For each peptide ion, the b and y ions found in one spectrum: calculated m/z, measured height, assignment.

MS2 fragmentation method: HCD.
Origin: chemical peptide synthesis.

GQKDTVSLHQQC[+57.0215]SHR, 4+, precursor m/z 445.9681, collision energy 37
156.59 ... 0.028 = y2^2
175.12 ... 0.630 = y1
186.09 ... 0.172 = b2
280.12 ... 0.065 = y4^2
312.18 ... 0.301 = y2
318.14 ... 0.087 = y7^3
384.85 ... 0.032 = y9^3
399.21 ... 0.369 = y3
408.18 ... 0.068 = y6^2
429.21 ... 0.128 = b4
476.71 ... 1.000 = y7^2
530.26 ... 0.274 = b5
533.25 ... 0.125 = y8^2
559.24 ... 0.385 = y4
576.77 ... 0.399 = y9^2
626.30 ... 0.098 = y10^2
629.33 ... 0.020 = b6
687.30 ... 0.623 = y5
734.34 ... 0.029 = y12^2
815.36 ... 0.999 = y6
952.42 ... 0.293 = y7
1065.50 ... 0.017 = y8
1152.53 ... 0.027 = y9

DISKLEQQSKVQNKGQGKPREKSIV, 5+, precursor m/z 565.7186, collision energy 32
118.09 ... 0.755 = y1
229.12 ... 0.832 = b2
231.17 ... 0.179 = y2
316.15 ... 0.114 = b3
343.69 ... 0.027 = b6^2
400.23 ... 0.150 = y11^3
407.72 ... 0.043 = b7^2
414.75 ... 0.057 = y7^2
442.93 ... 0.072 = y12^3
444.25 ... 0.069 = b4
480.95 ... 0.046 = y13^3
507.31 ... 0.158 = y9^2
523.63 ... 0.054 = y14^3
556.66 ... 0.181 = y15^3
557.33 ... 0.284 = b5
561.97 ... 0.041 = b15^3
571.34 ... 0.137 = y10^2
599.35 ... 0.374 = y16^3
599.85 ... 0.835 = y11^2
628.37 ... 1.000 = y17^3
663.90 ... 0.152 = y12^2
666.36 ... 0.235 = b18^3
686.37 ... 0.190 = b6
713.74 ... 0.224 = y19^3
720.92 ... 0.197 = y13^2
749.90 ... 0.092 = b13^2
750.75 ... 0.136 = b20^3
756.75 ... 0.308 = y20^3
784.95 ... 0.096 = y14^2
794.45 ... 0.658 = y21^3
814.43 ... 0.112 = b7
828.49 ... 0.333 = y7
834.48 ... 0.187 = y15^2

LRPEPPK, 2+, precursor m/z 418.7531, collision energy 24
147.11 ... 0.322 = y1
244.17 ... 0.245 = y2
270.19 ... 0.169 = b2
297.17 ... 0.330 = b5^2
341.22 ... 0.865 = y3
345.70 ... 0.073 = b6^2
496.29 ... 1.000 = b4
567.31 ... 0.188 = y5
593.34 ... 0.422 = b5

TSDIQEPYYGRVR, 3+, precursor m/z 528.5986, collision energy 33
175.12 ... 0.186 = y1
189.09 ... 0.229 = b2
274.19 ... 0.018 = y2
304.11 ... 0.250 = b3
417.20 ... 0.022 = b4
455.75 ... 0.587 = y7^2
487.31 ... 0.016 = y4
520.27 ... 0.406 = y8^2
584.30 ... 0.735 = y9^2
640.84 ... 0.605 = y10^2
650.37 ... 0.024 = y5
698.35 ... 1.000 = y11^2
741.87 ... 0.396 = y12^2
813.44 ... 0.023 = y6
910.49 ... 0.074 = y7

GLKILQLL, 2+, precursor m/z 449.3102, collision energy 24
132.10 ... 0.429 = y1
171.11 ... 0.116 = b2
245.19 ... 0.579 = y2
299.21 ... 0.053 = b3
327.22 ... 0.240 = b6^2
373.24 ... 0.106 = y3
383.76 ... 0.084 = b7^2
412.29 ... 0.130 = b4
486.33 ... 0.022 = y4
525.38 ... 0.261 = b5
599.41 ... 0.037 = y5
653.43 ... 1.000 = b6
727.51 ... 0.337 = y6
766.52 ... 0.565 = b7

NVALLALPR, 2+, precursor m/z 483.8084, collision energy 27
214.12 ... 0.661 = b2
272.17 ... 0.098 = y2
285.16 ... 0.508 = b3
385.26 ... 0.163 = y3
398.24 ... 0.149 = b4
426.79 ... 0.081 = y8^2
456.29 ... 0.484 = y4
569.38 ... 0.915 = y5
682.46 ... 0.667 = y6
753.50 ... 1.000 = y7